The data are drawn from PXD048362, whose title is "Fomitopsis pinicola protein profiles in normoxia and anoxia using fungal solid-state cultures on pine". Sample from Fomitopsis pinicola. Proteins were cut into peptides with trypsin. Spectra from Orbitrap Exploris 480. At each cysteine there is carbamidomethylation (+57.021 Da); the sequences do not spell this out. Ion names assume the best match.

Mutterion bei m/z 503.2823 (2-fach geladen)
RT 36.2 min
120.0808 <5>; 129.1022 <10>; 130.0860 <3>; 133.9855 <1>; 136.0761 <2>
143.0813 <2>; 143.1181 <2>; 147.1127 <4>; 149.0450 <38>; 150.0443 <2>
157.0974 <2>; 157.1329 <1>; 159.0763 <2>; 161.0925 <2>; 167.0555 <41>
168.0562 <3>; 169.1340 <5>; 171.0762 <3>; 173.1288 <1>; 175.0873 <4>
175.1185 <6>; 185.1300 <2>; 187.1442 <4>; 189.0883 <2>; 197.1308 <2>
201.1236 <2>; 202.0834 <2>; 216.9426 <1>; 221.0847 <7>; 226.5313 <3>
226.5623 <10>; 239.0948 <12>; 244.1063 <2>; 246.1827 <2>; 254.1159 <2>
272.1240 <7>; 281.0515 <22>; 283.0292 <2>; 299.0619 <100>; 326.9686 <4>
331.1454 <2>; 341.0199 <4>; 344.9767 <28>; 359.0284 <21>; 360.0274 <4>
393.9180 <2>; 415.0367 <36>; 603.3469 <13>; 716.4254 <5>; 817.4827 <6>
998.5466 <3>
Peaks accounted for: 175.12 y1, 716.43 y6, 817.48 y7, 189.09 b2, 603.35 b6, 171.08 b2-18, 272.12 b3-18, 161.09 a2
Best candidate: STTISLVER
P(correct): 0.90
Modified residues: none; Molecular formula: C42H76N12O16; Calculated mass: 1004.5502 Da; Error: -0.2 ppm; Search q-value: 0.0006